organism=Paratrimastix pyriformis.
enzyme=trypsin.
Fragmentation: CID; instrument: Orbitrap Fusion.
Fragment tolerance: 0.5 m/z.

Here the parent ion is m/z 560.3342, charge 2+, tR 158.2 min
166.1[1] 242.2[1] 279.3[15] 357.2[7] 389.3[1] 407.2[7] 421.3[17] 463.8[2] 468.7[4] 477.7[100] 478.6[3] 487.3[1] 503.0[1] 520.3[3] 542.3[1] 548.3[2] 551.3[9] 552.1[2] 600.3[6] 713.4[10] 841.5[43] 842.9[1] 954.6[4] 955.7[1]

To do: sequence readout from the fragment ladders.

Precursor m/z 560.3342, charge 2+, neutral mass 1118.654 Da.

y series | from C-terminus | start H2O + H+ (19.018):
y1 166.1: +147.1 = F
y2 279.3: +113.2 = L/I
y3 407.2: +127.9 = Q
y4 520.3: +113.1 = L/I
Step from the final y ion to the whole peptide (MH+): 599.4 = a stretch that the mass alone does not identify

The b-ion series, read from the N-terminus, with a start of 1.007 (one proton):
b2 487.3: +486.3 = tentatively A + W, or C(+57.02) + P, or E + Q, or R + T, after taking off the terminal +229.16, order unknown
b3 600.3: +113.0 = L/I
b4 713.4: +113.1 = L/I
b5 841.5: +128.1 = Q
b6 954.6: +113.1 = L/I
Difference between MH+ less water and the last b ion: 147.1 = F

Reading, N- to C-terminus: {486.3}LLQLF (unresolved stretches are given as masses). L = Leu or Ile.

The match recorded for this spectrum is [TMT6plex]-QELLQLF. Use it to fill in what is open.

Gap 486.3 -> [TMT6plex]-QE (486.264)
Peptide mass: 1118.654 Da (calculated).

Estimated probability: 0.99
Peak labels:
166.1	y1+
279.3	y2+
407.2	y3+
487.3	b2+
520.3	y4+
551.3	parent-H2O++
600.3	b3+
713.4	b4+
841.5	b5+
954.6	b6+
955.7	b6+ isotope